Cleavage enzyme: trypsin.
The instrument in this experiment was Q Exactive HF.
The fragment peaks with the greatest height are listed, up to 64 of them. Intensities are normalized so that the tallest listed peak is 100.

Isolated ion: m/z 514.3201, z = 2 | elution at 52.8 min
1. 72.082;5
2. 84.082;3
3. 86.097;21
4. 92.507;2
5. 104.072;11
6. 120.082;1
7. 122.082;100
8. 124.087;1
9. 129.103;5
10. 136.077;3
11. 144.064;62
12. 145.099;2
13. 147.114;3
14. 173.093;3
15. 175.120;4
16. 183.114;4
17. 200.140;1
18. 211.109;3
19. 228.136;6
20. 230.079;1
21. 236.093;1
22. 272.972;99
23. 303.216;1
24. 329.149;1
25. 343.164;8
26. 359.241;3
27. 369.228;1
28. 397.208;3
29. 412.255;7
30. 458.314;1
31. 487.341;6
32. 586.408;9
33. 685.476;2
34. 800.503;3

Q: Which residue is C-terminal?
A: Lysine (K)

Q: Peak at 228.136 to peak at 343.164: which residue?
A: A residue mass of 115.027, that of aspartate (D), matches the observed gap of 115.028.

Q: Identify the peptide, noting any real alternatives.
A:
#1 LNDVVAIRK	0.99

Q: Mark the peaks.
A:
147.114 → y1
303.216 → y2
487.341 → y4
586.408 → y5
685.476 → y6
800.503 → y7
228.136 → b2
343.164 → b3
129.103 → y1-H2O
211.109 → b2-NH3
200.140 → a2
72.082 → imm. V
84.082 → imm. K-NH3
86.097 → imm. L/I

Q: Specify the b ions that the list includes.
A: b2 and b3.